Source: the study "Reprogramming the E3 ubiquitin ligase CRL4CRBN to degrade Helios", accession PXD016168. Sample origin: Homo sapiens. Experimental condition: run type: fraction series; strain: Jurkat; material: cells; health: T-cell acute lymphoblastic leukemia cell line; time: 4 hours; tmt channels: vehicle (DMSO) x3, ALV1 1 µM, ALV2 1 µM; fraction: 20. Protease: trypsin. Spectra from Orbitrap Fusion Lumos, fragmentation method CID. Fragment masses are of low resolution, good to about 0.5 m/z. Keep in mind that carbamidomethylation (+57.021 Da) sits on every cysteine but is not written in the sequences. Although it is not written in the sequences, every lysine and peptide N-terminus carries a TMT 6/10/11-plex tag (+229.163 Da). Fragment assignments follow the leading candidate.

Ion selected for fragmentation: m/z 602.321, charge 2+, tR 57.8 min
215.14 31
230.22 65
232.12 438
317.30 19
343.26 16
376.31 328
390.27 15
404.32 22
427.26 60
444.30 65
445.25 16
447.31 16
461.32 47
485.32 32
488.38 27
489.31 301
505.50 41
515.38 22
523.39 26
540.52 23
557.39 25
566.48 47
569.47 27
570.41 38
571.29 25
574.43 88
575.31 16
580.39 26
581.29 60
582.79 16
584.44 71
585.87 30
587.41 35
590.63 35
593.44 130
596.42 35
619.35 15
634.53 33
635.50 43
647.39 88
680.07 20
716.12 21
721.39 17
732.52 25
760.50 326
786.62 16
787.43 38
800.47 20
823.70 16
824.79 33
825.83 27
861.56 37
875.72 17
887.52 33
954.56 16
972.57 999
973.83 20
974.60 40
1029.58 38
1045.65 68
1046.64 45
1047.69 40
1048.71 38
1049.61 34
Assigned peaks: y_2 +GR 232.12 | y_5 +IPD 557.39 | y_8 +SGW 887.52 | b_1 +S 317.30 | b_2 +S 404.32 | b_3 +G 461.32 | b_4 +W 647.39 | b_5 +I 760.50 | b_7 +PD 972.57 | b_8 +G 1029.58 | y_2-NH3 215.14 | y_4-NH3 427.26 | b_7-H2O 954.56 | a_2 376.31 | a_5 732.52 | precursor-H2O 2+ 593.44
Peptide call: SSGWIPDGR
Reliability: almost certain, 99%
Alternatives: none found
Molecular formula: C50[13C]4H83N14[15N]O16 | Backbone bonds with an ion: 7 of 8 | Protein's organism: Homo sapiens | Order not fixed by the main ion series: P6-D7